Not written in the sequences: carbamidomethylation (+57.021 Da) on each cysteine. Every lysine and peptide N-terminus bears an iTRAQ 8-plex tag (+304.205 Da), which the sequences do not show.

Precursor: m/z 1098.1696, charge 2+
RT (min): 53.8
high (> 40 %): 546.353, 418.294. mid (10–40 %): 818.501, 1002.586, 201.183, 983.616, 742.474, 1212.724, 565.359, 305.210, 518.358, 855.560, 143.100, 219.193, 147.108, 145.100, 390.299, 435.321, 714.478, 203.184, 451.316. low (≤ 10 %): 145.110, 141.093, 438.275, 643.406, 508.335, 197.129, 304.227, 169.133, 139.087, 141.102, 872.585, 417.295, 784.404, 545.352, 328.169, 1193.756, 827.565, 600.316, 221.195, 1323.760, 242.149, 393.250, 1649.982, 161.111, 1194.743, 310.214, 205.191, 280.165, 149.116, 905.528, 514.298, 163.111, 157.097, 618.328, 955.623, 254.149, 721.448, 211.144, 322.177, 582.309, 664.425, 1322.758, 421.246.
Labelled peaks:
- 451.316: y1+ +K
- 508.335: y2+ +G
- 565.359: y3+ +G
- 664.425: y4+ +V
- 721.448: y5+ +G
- 818.501: y6+ +P
- 905.528: y7+ +S
- 1002.586: y8+ +P
- 1212.724: y10+ +PL
- 1649.982: y14+
- 418.294: b1+ +L
- 546.353: b2+ +Q
- 643.406: b3+ +P
- 742.474: b4+ +V
- 855.560: b5+ +L
- 983.616: b6+ +Q
- 1193.756: b8+ +PL
- 1322.758: y11-H2O+
- 1323.760: y11-NH3+
- 390.299: a1+
- 518.358: a2+
- 714.478: a4+
- 827.565: a5+
- 955.623: a6+
- 157.097: internal GV
- 169.133: internal PV-CO
- 197.129: internal PV
- 211.144: internal PL
- 242.149: internal LQ
- 254.149: internal PGV
- 310.214: internal PVL
- 305.210: tag ion
Best match: LQPVLQPLPSPGVGGK, probability 0.99
PTMs: only the fixed ones; Calculated mass: 2194.3299 Da; From protein: Collagen alpha-3(VI) chain (COL6A3, P12111); Protein positions: 1216-1231; Residues the ladder does not order: P7-L8

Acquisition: The sample analysed here came from Homo sapiens. Experimental condition: material: uterosacral ligament connective tissue. The proteins underwent trypsin digestion. Note that the instrument was Q Exactive.